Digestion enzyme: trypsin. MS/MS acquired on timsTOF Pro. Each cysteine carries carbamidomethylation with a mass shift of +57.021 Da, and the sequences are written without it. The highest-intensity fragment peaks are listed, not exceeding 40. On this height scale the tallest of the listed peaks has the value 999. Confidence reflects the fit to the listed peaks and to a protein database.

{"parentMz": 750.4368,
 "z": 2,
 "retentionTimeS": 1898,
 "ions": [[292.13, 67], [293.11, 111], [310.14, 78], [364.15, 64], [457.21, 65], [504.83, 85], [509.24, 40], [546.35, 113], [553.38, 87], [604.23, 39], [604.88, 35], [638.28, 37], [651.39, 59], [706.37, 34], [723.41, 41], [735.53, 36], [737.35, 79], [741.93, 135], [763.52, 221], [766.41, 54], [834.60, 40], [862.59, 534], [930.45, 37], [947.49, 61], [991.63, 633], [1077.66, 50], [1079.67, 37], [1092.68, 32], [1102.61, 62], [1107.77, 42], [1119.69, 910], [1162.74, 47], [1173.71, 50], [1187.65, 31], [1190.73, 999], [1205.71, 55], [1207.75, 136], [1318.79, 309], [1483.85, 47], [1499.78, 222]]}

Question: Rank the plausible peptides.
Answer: LGLIRPIVEQAQY
Assignment confidence: firm, 99%

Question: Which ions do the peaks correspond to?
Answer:
1190.73 → b11
1119.69 → b10
991.63 → b9
862.59 → b8
1318.79 → b12
763.52 → b7
741.93 → prec-17^2
293.11 → y2-17
553.38 → b5
737.35 → y6
310.14 → y2
292.13 → y2-18
457.21 → int. EQAQ
364.15 → y3-17
947.49 → y8
651.39 → b12-17^2
1173.71 → b11-17
509.24 → y4
834.60 → a8
930.45 → y8-17
638.28 → y5
735.53 → a7

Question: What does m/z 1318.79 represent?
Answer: For m/z 1318.79, the assignment is b12: the first 12 residues (LGLIRPIVEQAQ), charge 1+.

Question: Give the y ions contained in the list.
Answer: y2, y4, y5, y6 and y8.